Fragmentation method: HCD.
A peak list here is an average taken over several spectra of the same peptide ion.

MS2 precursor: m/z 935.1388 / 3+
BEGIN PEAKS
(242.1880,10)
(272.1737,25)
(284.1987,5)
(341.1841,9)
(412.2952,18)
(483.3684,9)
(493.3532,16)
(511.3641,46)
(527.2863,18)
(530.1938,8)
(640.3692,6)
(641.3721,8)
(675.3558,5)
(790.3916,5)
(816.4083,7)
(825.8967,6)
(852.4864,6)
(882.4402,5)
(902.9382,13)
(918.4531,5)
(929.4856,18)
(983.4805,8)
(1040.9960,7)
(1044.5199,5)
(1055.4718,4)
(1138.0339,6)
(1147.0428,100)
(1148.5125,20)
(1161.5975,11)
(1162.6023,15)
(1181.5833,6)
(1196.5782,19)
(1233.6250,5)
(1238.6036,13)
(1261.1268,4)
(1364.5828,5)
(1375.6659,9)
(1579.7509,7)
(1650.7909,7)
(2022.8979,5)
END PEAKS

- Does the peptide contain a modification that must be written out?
  Modifications to report: none.

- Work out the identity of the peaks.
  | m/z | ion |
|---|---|
| 242.1880 | internal LK |
| 272.1737 | y2 |
| 284.1987 | b3 |
| 412.2952 | b4 |
| 483.3684 | a5 |
| 493.3532 | b5-H2O |
| 511.3641 | b5 |
| 530.1938 | internal PDDMA |
| 816.4083 | y7 |
| 825.8967 | y15^2+ |
| 882.4402 | y16^2+ |
| 929.4856 | y8 |
| 983.4805 | y18^2+ |
| 1040.9960 | y19^2+ |
| 1044.5199 | y9 |
| 1138.0339 | y21-H2O^2+ |
| 1147.0428 | y21^2+ |
| 1181.5833 | y10 |
| 1196.5782 | y22^2+ |
| 1238.6036 | y11 |
| 1375.6659 | y12 |
| 1579.7509 | y14 |
| 1650.7909 | y15 |

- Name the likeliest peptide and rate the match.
  LGLKVPDDMAIAGFHGHDIGQVMEPR (99%)

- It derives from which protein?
  HTH-type transcriptional regulator GntR (gntR, P0ACP5), residues 261 to 286.